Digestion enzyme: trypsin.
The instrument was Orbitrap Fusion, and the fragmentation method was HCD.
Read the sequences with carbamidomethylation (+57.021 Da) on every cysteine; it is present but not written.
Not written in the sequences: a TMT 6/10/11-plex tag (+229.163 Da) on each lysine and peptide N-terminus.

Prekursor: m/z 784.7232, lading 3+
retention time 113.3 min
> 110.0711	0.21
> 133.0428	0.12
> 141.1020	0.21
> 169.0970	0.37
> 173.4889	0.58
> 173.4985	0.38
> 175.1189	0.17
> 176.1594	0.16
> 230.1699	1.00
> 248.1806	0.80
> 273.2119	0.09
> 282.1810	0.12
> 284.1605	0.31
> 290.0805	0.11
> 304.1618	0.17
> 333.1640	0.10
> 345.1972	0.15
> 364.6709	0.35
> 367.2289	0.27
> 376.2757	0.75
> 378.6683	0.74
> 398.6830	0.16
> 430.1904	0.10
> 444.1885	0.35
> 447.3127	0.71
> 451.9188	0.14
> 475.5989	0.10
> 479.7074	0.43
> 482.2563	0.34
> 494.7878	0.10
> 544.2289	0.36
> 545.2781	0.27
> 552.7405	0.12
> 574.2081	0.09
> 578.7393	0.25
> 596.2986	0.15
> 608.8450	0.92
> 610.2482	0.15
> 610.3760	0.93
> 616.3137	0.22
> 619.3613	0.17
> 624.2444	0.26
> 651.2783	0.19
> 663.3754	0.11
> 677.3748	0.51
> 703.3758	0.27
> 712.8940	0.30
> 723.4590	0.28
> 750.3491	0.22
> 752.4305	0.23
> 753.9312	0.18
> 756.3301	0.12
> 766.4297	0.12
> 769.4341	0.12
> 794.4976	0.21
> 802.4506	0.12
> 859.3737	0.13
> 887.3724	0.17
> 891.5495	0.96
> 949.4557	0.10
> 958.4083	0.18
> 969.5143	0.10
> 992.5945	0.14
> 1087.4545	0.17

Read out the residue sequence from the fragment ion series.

The neutral mass calculated from the precursor m/z 784.7232 and charge 3+ is 2351.148 Da.

With water plus a proton (19.018) as the starting point, the y ladder from the C-terminus reads:
y1 376.2757: +357.2579 = K(+229.16)
y2 447.3127: +71.0370 = A
y3 610.3760: +163.0633 = Y
y4 723.4590: +113.0830 = L/I
y5 794.4976: +71.0386 = A
y6 891.5495: +97.0519 = P
y7 992.5945: +101.0450 = T
Whole peptide (MH+) minus the last y ion: 1359.56 = a gap of unknown composition

b ladder, starting at 1.007 for a proton, read from the N-terminus:
b1 367.2289: +366.2216 = H with the terminal +229.16
b2 482.2563: +115.0274 = perhaps D
b3 596.2986: +114.0423 = N
b4 756.3301: +160.0315 = C(+57.02)
b5 887.3724: +131.0423 = M
b6 958.4083: +71.0359 = A
b7 1087.4545: +129.0462 = E

Given the precursor mass, the b ion at 1087.4545 and the y ion at 992.5945 break bonds that are 273.11 apart: a mass that would fit C(+57.02) + L/I, or S + W

Together the steps give H(115.0274 Da)NCMAE(273.11 Da)TPALYAK, with each open stretch written as its mass. L is written for L/I.

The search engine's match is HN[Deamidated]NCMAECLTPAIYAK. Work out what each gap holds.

N[Deamidated] accounts for the 115.0274 gap (calc. 115.027).
C[Carbamidomethyl]L accounts for the 273.11 gap (calc. 273.115).
The whole peptide comes to 2351.148 Da, against 2351.148 measured.

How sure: 95%
Peaks accounted for:
ion	m/z
y1 +K	376.28
y2 +A	447.31
y3 +Y	610.38
y4 +I	723.46
y5 +A	794.50
y6 +P	891.55
y7 +T	992.59
b1 +H	367.23
b2 +N[Deamidated]	482.26
b3 +N	596.30
b4 +C	756.33
b4++	378.67
b5 +M	887.37
b5++	444.19
b6 +A	958.41
b6++	479.71
b7 +E	1087.45
b7++	544.23
b8++ +C	624.24
a5	859.37
int. PA-CO	141.10
int. PA	169.10
int. PAI	282.18
int. EC	290.08
imm. H	110.07
imm. C(cam)	133.04
intact tag	230.17